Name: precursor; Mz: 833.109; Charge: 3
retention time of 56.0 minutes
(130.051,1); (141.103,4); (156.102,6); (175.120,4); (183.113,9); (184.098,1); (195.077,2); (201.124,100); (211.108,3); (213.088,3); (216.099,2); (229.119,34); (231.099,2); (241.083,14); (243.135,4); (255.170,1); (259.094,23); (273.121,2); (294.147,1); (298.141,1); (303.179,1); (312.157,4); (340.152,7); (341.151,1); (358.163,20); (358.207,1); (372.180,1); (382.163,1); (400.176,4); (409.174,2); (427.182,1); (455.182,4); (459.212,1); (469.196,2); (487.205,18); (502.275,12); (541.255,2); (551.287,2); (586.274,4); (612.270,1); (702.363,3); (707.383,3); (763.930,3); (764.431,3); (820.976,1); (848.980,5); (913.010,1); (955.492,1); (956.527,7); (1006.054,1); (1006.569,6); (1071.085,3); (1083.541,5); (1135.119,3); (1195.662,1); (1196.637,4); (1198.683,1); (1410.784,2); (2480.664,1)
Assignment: DIEEVSQGLLSLLGANRAEAQQR (99%)
Explained intensity: 79% | Backbone bonds with an ion: 12 of 22 | From protein: Kinetochore protein Spc24 (SPC24, Q8NBT2) | Organism: Homo sapiens
Ions assigned: {"175.120": "y1", "201.124": "a2", "211.108": "b2-H2O", "216.099": "SQ internal", "229.119": "b2", "231.099": "EE-CO internal", "241.083": "EE-H2O internal", "243.135": "IE internal", "259.094": "EE internal", "273.121": "SQG internal", "303.179": "y2", "340.152": "b3-H2O", "358.163": "b3", "372.180": "IEE internal", "459.212": "a4", "469.196": "b4-H2O", "487.205": "b4", "502.275": "y4", "586.274": "b5", "702.363": "y6", "707.383": "y13^2", "763.930": "y14^2", "764.431": "y14^2 13C", "848.980": "y16^2", "913.010": "y17^2", "956.527": "y18^2", "1006.054": "y19^2", "1083.541": "y10-NH3"}

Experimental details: This sample is of Homo sapiens origin. enzyme=trypsin. Precursors were fragmented using HCD.